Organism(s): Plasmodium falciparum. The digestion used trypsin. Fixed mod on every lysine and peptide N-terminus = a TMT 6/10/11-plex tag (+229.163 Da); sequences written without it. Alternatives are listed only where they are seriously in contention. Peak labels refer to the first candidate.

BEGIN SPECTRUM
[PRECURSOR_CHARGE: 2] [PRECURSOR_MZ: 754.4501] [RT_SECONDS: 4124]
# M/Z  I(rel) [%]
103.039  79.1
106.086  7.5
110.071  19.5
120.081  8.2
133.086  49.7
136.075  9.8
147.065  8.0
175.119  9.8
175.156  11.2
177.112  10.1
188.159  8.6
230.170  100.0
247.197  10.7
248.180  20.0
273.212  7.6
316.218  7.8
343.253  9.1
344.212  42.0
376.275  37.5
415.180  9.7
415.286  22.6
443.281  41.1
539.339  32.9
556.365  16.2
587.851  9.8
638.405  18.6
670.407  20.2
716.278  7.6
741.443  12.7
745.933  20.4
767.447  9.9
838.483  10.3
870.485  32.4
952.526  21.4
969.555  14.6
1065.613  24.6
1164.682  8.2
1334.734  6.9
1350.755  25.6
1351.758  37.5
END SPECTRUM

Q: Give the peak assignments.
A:
  136.075 Y immonium
  230.170 cleaved tag
  316.218 a1
  344.212 b1
  376.275 y1
  415.286 a2
  443.281 b2
  539.339 y2
  556.365 b3
  638.405 y3
  670.407 b4
  741.443 b5
  745.933 p-NH3²⁺
  767.447 y4
  838.483 y5
  870.485 b6
  952.526 y6
  969.555 b7
  1065.613 y7
  1164.682 y8

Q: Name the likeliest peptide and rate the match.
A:
1. NVLNAEVYK, probability 99%